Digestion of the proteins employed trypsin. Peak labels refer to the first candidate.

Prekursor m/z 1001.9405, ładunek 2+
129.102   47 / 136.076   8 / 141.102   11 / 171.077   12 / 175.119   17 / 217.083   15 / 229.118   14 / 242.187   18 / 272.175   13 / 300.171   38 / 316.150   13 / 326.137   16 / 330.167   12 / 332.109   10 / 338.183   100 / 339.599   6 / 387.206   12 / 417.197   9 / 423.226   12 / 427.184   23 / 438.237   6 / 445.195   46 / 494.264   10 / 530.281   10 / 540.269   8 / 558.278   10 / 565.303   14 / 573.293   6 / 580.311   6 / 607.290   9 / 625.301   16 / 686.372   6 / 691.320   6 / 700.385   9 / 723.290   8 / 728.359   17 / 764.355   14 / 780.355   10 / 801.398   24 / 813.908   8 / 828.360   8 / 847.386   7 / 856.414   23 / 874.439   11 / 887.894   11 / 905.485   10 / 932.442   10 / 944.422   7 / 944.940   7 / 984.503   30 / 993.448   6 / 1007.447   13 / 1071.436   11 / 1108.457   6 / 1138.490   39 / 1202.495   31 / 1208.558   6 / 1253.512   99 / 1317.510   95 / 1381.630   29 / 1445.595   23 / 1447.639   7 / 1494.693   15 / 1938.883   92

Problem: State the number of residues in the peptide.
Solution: Peptide length = 16 residues.

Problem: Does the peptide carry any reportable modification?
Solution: Yes. The peptide carries the following: deamidation on N7 and oxidation on M11.

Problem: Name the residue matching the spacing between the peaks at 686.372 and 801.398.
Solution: Difference 115.026, in line with asparagine (N) with deamidation (residue mass 115.027).

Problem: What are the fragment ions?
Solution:
  175.12 y1 +R
  338.18 y2 +Y
  828.36 y6
  1071.44 y8 +QD
  1202.50 y9 +M
  1317.51 y10 +N[Deamidated]
  1445.60 y11 +K
  887.89 y14(2+) +SEL
  229.12 b2 +LD
  316.15 b3 +S
  445.20 b4 +E
  558.28 b5 +L
  686.37 b6 +K
  801.40 b7 +N[Deamidated]
  932.44 b8 +M
  764.36 y6-CH4SO
  1007.45 y8-CH4SO
  1138.49 y9-CH4SO
  1253.51 y10-CH4SO
  1494.69 y12-CH4SO
  427.18 b4-H2O
  540.27 b5-H2O
  417.20 a4
  530.28 a5
  330.17 internal SEL
  332.11 internal DSE
  136.08 imm(Y)

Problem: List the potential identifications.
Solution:
#1 LDSELKN[Deamidated]MQDM[Oxidation]VEDYR, probability 99%

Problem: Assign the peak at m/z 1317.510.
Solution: The signal at m/z 1317.510 is annotated y10: the last 10 residues (NMQDMVEDYR), charge 1+.

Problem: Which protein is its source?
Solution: Keratin, type II cytoskeletal 1 (KRT1, P04264), residues 252 to 267.